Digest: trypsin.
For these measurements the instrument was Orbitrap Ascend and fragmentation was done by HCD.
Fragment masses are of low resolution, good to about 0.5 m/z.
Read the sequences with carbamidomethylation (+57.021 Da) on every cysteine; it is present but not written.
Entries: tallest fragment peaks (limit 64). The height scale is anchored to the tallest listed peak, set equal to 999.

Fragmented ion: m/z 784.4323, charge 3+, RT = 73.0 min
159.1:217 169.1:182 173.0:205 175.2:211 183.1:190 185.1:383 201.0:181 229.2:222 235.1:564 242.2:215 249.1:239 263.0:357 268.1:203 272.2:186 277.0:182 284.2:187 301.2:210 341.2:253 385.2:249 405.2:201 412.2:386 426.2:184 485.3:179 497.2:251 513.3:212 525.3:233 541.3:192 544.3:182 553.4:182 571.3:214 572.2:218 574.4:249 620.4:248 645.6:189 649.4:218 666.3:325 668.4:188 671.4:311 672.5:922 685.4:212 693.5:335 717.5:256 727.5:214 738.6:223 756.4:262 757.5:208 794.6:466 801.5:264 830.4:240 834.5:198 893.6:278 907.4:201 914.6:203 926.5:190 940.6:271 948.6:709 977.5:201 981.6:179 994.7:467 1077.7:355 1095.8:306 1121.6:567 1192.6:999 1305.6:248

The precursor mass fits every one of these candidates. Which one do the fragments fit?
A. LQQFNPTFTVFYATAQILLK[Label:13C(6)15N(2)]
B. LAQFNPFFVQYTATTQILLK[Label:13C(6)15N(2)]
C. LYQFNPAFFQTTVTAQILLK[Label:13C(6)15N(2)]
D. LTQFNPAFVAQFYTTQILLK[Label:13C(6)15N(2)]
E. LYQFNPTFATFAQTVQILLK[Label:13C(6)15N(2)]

The answer is C.

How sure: 99%
Ions assigned: 268.1: y2 | 693.5: y6 | 794.6: y7 | 893.6: y8 | 994.7: y9 | 1095.8: y10 | 405.2: b3 | 666.3: b5 | 834.5: b7 | 981.6: b8 | 249.1: a2